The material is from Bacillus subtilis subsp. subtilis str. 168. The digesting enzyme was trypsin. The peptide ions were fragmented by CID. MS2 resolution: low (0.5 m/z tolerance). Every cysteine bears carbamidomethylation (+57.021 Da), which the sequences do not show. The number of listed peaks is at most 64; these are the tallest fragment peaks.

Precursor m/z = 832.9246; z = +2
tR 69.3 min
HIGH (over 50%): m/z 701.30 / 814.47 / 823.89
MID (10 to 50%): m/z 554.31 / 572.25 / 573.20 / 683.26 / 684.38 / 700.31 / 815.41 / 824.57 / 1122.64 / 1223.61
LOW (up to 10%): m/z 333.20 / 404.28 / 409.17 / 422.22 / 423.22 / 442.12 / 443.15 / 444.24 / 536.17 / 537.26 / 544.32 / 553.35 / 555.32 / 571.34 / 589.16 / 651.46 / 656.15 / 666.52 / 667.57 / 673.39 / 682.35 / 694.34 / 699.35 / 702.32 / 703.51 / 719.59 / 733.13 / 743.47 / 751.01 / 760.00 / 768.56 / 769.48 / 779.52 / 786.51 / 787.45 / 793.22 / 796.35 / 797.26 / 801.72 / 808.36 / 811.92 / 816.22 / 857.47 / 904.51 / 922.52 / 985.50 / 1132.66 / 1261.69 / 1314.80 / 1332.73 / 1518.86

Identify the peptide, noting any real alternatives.
EALQTHQNPLEAWK, confident

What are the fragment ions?
823.89 → precursor-H2O++
1122.64 → y9
1223.61 → y10
743.47 → y6
733.13 → y12++
857.47 → y7
1332.73 → b12
404.28 → y3
985.50 → y8
922.52 → b8
904.51 → b8-H2O
1261.69 → b11
768.56 → y13++
1132.66 → b10
1314.80 → b12-H2O
808.36 → b7
333.20 → y2

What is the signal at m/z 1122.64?
The signal at m/z 1122.64 is annotated y9: the last 9 residues (HQNPLEAWK), charge 1+.